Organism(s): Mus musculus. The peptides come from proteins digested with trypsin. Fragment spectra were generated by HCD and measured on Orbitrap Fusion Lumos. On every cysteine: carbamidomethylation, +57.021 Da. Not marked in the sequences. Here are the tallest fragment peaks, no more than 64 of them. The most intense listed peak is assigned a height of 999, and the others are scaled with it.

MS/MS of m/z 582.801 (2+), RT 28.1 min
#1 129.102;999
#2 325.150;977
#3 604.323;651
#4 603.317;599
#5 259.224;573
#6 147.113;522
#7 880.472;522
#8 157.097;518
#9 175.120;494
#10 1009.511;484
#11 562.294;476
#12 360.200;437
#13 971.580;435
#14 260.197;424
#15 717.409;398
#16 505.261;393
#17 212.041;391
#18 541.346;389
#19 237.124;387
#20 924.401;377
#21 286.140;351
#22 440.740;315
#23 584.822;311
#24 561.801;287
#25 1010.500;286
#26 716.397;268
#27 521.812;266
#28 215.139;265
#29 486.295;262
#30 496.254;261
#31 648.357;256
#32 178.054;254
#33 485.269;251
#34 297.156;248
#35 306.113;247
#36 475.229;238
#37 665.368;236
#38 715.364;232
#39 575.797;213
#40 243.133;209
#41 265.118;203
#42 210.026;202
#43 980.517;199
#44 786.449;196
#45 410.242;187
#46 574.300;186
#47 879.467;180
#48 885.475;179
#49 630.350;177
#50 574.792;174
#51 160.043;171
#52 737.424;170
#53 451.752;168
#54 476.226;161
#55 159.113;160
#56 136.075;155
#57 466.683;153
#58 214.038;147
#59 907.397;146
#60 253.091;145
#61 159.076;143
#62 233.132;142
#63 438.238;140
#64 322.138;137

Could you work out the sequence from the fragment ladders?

The precursor m/z of 582.801 at charge 2+ translates to a neutral mass of 1163.587 Da.

y ladder from the C-terminus, baseline water + proton = 19.018:
y1 175.120: +156.102 = R
y3 360.200: +185.080 = a gap consistent with A + N, or G + Q
y4 475.229: +115.029 = D
y5 603.317: +128.088 = K
y6 716.397: +113.080 = L/I
y7 879.467: +163.070 = Y
What is left from the last y ion to MH+: 285.13 = a gap consistent with E + R

b series, read from the N-terminus, starting from a proton (1.007):
b ion 157.097: +156.090 = a gap consistent with R, or G + V
b ion 286.140: +129.043 = E
b ion 562.294: +276.154 = a gap consistent with L/I + Y

Combined: [156.090]EYLKD[185.080]R. These steps give only the mass of each gap. I and L are not distinguished.

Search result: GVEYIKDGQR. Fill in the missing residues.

Gap 156.090 -> GV (156.090)
Gap 185.080 -> GQ (185.080)
The whole peptide comes to 1163.593 Da, against 1163.587 measured.

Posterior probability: 99%
Labelled peaks: a2 at 129.102, Y immonium at 136.075, b2 at 157.097, y1 at 175.120, b3 at 286.140, y3 at 360.200, y4 at 475.229, y8-NH3++ at 496.254, b5 at 562.294, prec-NH3++ at 574.300, y5 at 603.317, y6 at 716.397, y7 at 879.467